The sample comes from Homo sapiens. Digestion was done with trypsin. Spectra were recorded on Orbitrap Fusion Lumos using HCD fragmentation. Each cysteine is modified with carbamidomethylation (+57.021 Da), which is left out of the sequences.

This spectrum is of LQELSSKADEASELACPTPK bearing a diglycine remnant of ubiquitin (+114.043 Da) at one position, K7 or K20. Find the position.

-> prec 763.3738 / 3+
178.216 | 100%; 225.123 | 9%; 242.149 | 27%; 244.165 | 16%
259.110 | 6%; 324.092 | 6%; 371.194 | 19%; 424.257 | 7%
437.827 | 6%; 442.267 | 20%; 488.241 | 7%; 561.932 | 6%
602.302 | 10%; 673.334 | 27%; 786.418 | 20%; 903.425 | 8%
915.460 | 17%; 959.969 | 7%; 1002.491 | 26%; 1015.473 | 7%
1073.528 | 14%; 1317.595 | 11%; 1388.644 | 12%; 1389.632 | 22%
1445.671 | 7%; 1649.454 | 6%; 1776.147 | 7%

When tested against y(6)+ at 673.334, y(7)+ at 786.418 and y(9)+ at 1002.491, the placement at K7 holds and the placement at K20 does not. The modification is on K7: LQELSSK[GG]ADEASELACPTPK.

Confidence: almost certain, 99%
Ions assigned: 244.165 = y(2)+ | 442.267 = y(4)+ | 602.302 = y(5)+ | 673.334 = y(6)+ | 786.418 = y(7)+ | 915.460 = y(8)+ | 1002.491 = y(9)+ | 1073.528 = y(10)+ | 1317.595 = y(12)+ | 1388.644 = y(13)+ | 242.149 = b(2)+ | 371.194 = b(3)+ | 424.257 = y(4)-H2O+ | 1015.473 = y(18)-NH3++ | 225.123 = b(2)-NH3+